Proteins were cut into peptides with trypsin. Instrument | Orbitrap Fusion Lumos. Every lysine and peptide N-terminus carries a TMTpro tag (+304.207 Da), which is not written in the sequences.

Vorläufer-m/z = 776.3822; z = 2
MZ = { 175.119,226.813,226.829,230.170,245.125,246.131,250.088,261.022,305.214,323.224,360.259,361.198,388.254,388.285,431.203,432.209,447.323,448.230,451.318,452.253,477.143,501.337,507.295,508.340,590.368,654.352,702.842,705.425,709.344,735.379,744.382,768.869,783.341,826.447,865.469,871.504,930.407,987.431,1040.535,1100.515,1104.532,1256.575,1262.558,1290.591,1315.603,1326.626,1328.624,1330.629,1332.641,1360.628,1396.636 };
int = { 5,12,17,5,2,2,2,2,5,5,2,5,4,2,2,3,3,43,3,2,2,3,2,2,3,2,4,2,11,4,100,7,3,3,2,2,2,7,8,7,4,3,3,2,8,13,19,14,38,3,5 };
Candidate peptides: {"M(ox)LGFGYDWSR": "99%"}
Modified residues: oxidation on M1
Formula: C65[13C]7H103N15[15N]2O19S
Monoisotopic mass: 1550.7512 Da
Mass error: -0.9 ppm
Cleavages seen: 7 of 9
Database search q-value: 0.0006
Stretches of unproven order: Y6-D7, W8-S9
Ion assignments:
175.119  y1
245.125  y2-17
305.214  cleaved tag
431.203  y3-17
448.230  y3
452.253  b1
501.337  b2-64
705.425  b4-64
744.382  precursor-64^2
783.341  y6
826.447  b5
930.407  y7
987.431  y8
1040.535  b7-64
1100.515  y9
1104.532  b7